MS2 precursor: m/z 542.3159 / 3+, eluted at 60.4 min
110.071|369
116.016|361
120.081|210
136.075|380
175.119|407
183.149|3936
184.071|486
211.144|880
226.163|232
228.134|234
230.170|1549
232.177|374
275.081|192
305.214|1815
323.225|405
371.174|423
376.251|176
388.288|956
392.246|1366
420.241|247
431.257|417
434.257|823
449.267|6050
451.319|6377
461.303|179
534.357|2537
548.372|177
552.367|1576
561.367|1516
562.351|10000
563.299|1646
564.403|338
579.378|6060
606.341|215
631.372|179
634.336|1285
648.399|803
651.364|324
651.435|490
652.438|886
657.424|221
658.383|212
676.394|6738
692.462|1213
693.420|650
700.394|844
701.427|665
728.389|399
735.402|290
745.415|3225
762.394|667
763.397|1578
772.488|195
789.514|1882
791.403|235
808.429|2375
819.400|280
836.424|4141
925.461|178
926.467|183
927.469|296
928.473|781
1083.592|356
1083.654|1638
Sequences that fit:
1. [TMTpro]-SGINC[Carbamidomethyl]PIQK[TMTpro] (99%)
Precursor mass error: -0.3 ppm | Matched intensity: 70% | Bonds covered: 8 of 8 | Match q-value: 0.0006 | Residues the ladder does not order: none
Marked peaks:
| m/z | ion |
|---|---|
| 562.351 | b3 |
| 676.394 | b4 |
| 451.319 | y1 |
| 579.378 | y2 |
| 449.267 | b2 |
| 836.424 | b5 |
| 183.149 | internal PI-CO |
| 534.357 | a3 |
| 808.429 | a5 |
| 789.514 | y4 |
| 305.214 | intact tag |
| 561.367 | y2-H2O |
| 392.246 | b1 |
| 692.462 | y3 |
| 211.144 | internal PI |
| 648.399 | a4 |
| 371.174 | internal C[Carbamidomethyl]PI |
| 431.257 | b2-H2O |
| 819.400 | b5-NH3 |
| 228.134 | internal IN |
| 226.163 | y1²⁺ |
| 658.383 | b4-H2O |
| 772.488 | y4-NH3 |
| 275.081 | internal NC[Carbamidomethyl] |

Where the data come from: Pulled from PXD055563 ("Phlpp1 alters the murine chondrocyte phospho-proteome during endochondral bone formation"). The sample was sourced from Mus musculus. Recorded for this sample: material: chondrocytes; extract: total protein (unenriched); fraction: 10. Digestion: trypsin. MS used: Orbitrap Fusion Lumos.